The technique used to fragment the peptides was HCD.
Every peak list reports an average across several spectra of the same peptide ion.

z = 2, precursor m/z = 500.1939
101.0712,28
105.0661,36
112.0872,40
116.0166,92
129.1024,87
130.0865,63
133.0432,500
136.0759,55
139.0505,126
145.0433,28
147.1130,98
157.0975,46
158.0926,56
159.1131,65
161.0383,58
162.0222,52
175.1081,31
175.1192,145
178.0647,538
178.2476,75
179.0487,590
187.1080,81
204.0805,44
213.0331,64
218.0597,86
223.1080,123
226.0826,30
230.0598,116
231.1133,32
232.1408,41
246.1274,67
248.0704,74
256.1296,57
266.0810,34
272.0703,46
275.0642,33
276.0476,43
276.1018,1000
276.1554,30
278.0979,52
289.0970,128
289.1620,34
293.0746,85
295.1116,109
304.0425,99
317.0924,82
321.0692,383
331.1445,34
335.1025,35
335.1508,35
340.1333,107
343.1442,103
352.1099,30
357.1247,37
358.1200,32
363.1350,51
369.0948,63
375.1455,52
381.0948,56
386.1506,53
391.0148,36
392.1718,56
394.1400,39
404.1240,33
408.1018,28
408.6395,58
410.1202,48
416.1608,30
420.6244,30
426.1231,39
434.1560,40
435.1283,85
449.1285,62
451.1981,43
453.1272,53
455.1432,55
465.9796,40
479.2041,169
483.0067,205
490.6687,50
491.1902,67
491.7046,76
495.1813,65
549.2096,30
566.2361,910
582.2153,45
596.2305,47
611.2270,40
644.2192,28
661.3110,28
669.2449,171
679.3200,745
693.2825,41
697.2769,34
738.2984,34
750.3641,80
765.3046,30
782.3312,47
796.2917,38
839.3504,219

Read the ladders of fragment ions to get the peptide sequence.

The 2+ precursor at m/z 500.1939 corresponds to a neutral mass of 998.373 Da.

Beginning at water plus a proton (19.018), read the y ions from the C-terminus:
y? 179.0487: +160.0309 = tentatively C + G, order unknown
y? 335.1508: +156.1021 = R
y? 392.1718: +57.0210 = G
y? 479.2041: +87.0323 = S
y? 566.2361: +87.0320 = S
y? 679.3200: +113.0839 = L/I
y? 839.3504: +160.0304 = tentatively C + G, order unknown
What is left from the last y ion to MH+: 160.03 = tentatively C + G, order unknown

From the N-terminus, the b series, with one proton (1.007) as its origin:
b? 321.0692: +320.0619 = a gap that this step does not resolve
b? 434.1560: +113.0868 = L/I

From these steps alone: (160.03 Da)(160.0304 Da)LSSGR(160.0309 Da). L stands for leucine or isoleucine, which have the same mass.

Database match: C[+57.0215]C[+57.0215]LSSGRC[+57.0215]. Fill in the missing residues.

- C[+57.0215]: calculated 160.031, observed 160.03
- C[+57.0215]: calculated 160.031, observed 160.0304
- C[+57.0215]: calculated 160.031, observed 160.0309
Calculated mass 998.373 Da; observed 998.373 Da.

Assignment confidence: high
Assignments: {"566.2361": "y5", "679.3200": "y6", "179.0487": "y1", "133.0432": "a1", "321.0692": "b2", "839.3504": "y7", "479.2041": "y4", "293.0746": "a2", "491.1902": "p-H2O^2", "161.0383": "y1-H2O", "392.1718": "y3", "375.1455": "y3-NH3", "112.0872": "immonium R-NH3", "434.1560": "b3", "335.1508": "y2", "549.2096": "y5-NH3", "661.3110": "y6-H2O"}